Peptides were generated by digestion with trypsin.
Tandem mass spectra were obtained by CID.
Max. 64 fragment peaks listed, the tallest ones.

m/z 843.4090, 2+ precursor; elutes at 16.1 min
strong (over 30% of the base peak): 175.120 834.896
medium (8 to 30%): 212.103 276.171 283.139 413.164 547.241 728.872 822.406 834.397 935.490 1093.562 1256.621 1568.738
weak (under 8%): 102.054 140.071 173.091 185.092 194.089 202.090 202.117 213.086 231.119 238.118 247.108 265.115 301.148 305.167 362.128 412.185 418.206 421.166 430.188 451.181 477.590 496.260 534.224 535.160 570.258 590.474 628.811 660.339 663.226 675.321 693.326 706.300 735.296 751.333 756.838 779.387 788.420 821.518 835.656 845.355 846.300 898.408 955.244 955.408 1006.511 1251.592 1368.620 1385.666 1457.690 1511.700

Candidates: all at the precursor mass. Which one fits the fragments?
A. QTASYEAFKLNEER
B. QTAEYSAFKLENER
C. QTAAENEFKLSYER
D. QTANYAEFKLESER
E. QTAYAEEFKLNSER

Option B, QTAEYSAFKLENER.

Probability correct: 99%
Fragment annotation: 102.054 -> imm. E, 173.091 -> internal-TA, 175.120 -> y(1), 202.117 -> a(2), 212.103 -> b(2)-18, 213.086 -> b(2)-17, 276.171 -> internal-FK, 283.139 -> b(3)-18, 301.148 -> b(3), 412.185 -> b(4)-18, 413.164 -> b(4)-17, 418.206 -> y(3), 430.188 -> b(4), 451.181 -> internal-AEYS, 547.241 -> y(4), 628.811 -> y(10)^2+, 660.339 -> y(5), 693.326 -> y(11)^2+, 751.333 -> b(7), 779.387 -> y(13)^2+, 788.420 -> y(6), 834.397 -> p-18^2+, 834.896 -> p-17^2+, 898.408 -> b(8), 935.490 -> y(7), 1093.562 -> y(9), 1251.592 -> b(11)-17, 1256.621 -> y(10), 1368.620 -> y(11)-17, 1385.666 -> y(11), 1511.700 -> b(13)